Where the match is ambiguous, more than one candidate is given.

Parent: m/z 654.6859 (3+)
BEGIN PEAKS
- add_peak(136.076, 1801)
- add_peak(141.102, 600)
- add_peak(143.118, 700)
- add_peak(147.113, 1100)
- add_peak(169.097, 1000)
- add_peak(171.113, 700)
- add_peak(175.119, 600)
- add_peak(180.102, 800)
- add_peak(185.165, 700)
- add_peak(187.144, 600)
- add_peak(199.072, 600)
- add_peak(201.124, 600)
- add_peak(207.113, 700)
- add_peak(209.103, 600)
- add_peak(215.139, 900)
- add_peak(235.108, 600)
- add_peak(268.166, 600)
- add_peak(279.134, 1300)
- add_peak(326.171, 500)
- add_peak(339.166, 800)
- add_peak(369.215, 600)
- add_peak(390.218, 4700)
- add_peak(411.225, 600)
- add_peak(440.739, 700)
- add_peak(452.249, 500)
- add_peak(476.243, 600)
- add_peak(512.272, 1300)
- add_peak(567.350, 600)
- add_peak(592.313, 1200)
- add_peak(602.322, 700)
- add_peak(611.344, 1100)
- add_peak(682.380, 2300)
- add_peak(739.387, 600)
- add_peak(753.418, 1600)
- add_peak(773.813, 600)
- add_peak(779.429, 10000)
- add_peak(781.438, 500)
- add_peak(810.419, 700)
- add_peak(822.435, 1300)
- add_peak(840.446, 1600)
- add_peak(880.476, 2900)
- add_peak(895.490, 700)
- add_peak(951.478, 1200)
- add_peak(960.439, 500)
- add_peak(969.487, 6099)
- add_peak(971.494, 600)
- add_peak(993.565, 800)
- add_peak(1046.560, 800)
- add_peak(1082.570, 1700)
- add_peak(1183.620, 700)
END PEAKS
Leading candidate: KPEVIDASELTPAVTTYK [99%]
PTMs: none | Formula: C88H144N20O30 | Precursor mass error: +0.1 ppm | Share of listed intensity explained: 79% | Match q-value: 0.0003 | Organism: Streptococcus sp. | Cleavage: one end was not made by the enzyme | Order not shown by the fragments: K1-I5, P12-A13, T16-Y17
Peaks accounted for:
y1 147.11
y3 411.23
y4 512.27
y5 611.34
y7 779.43
y7^2 390.22
y8 880.48
y8^2 440.74
y9 993.57
b5 567.35
b6 682.38
b7 753.42
b8 840.45
b9 969.49
b10 1082.57
b11 1183.62
b11^2 592.31
b3-H2O^2 169.10
b8-H2O 822.44
b9-H2O 951.48
b9-H2O^2 476.24
int(AV-CO) 143.12
int(AV) 171.11
int(LT-CO) 187.14
int(VT) 201.12
int(LT) 215.14
int(PAV) 268.17
int(PEV) 326.17
int(TPAV) 369.22
imm. Y 136.08

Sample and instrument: The sample was sourced from Mus musculus. Sample conditions: material: brain. Protease used: trypsin. The mass spectrometer used for acquisition was Q Exactive.